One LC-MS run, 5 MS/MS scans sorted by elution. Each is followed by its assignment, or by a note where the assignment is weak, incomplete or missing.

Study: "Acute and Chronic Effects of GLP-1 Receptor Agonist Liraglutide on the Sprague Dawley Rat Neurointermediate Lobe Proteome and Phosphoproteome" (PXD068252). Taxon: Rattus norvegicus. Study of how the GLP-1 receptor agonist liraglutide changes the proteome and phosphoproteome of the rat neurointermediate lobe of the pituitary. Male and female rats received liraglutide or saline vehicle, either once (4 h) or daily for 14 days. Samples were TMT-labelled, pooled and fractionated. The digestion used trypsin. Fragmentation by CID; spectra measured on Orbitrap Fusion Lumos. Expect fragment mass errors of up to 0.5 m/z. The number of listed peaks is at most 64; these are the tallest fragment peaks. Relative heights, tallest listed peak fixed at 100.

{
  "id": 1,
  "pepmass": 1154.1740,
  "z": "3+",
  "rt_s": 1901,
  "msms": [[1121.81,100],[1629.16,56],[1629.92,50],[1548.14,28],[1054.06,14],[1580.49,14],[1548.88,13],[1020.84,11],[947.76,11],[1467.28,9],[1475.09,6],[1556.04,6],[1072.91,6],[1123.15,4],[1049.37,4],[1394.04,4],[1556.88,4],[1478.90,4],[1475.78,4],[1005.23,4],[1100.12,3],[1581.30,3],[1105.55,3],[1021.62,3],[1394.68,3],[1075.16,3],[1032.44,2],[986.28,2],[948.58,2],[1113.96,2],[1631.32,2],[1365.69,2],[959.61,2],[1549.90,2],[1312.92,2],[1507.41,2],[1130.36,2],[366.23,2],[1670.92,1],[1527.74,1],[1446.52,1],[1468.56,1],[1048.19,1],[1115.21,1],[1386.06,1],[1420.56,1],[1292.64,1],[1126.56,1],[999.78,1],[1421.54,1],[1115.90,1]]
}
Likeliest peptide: unidentified

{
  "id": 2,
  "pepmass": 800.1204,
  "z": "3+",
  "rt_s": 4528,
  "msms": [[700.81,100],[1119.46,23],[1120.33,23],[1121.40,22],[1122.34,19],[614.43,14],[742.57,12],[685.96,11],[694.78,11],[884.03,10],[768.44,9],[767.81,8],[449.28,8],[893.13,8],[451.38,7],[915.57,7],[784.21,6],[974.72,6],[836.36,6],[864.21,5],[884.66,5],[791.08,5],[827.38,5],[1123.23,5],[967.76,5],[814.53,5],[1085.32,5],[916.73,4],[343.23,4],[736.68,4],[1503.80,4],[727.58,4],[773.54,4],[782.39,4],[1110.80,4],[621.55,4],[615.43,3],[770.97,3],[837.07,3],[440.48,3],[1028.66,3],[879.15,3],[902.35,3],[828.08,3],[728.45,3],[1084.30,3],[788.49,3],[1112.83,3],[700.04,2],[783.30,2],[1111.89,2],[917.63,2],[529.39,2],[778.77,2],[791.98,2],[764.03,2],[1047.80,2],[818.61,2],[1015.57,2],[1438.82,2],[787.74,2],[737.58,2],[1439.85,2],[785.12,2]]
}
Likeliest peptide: [TMTpro]-C[Carbamidomethyl]TGGK[TMTpro]EEITSIYK[TMTpro] [0.99]
What each peak is:
  614.43 y2
  742.57 b8 2+
  685.96 b7 2+
  884.03 b11-H2O 2+
  893.13 b11 2+
  451.38 y1
  915.57 y5
  974.72 b12 2+
  967.76 y12 2+
  814.53 y4
  916.73 y5 13C
  727.58 y3
  621.55 b6 2+
  615.43 y2 13C
  1028.66 y6
  1112.83 b5

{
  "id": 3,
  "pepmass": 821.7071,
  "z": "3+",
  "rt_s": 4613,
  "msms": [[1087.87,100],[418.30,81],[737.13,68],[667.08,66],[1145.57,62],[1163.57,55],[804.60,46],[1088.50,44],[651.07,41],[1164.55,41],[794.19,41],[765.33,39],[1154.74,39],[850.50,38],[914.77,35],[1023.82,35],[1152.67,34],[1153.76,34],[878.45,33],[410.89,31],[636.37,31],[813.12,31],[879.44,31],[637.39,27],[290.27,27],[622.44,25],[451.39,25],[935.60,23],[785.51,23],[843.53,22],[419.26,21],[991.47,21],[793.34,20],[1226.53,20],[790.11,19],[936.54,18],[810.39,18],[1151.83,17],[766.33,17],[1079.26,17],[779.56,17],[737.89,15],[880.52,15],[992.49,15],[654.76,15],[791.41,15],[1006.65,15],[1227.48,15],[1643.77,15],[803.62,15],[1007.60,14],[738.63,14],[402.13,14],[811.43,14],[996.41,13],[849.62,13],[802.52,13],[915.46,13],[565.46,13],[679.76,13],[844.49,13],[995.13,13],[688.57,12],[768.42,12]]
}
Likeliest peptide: none found

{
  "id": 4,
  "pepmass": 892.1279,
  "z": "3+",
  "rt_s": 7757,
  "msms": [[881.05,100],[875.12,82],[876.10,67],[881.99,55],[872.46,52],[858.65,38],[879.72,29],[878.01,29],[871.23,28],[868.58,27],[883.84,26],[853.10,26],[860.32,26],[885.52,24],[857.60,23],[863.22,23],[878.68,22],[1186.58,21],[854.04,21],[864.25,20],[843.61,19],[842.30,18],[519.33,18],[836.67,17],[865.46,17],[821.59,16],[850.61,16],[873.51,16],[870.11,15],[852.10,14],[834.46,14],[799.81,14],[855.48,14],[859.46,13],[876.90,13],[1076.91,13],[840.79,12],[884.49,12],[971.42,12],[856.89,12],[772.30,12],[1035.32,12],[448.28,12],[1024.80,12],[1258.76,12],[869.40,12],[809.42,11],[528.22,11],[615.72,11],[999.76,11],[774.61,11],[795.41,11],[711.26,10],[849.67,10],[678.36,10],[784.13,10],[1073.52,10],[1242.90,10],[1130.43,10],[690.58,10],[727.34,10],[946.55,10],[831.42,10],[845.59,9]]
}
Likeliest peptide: no reliable match

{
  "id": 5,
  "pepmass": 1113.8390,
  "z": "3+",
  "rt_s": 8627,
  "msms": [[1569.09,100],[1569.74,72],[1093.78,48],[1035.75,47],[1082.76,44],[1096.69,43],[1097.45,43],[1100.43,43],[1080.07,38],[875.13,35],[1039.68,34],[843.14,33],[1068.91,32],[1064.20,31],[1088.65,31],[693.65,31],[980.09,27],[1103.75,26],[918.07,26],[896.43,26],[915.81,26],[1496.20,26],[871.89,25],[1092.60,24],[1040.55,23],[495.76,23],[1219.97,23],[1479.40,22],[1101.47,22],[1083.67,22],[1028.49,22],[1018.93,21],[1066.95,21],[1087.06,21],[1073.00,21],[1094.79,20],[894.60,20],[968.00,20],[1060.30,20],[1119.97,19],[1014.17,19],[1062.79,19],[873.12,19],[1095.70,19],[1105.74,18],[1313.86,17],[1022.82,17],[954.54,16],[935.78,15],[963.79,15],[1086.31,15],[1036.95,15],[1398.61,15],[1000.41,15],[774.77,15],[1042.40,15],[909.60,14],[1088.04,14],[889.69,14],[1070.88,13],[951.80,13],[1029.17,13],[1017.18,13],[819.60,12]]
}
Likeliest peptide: unknown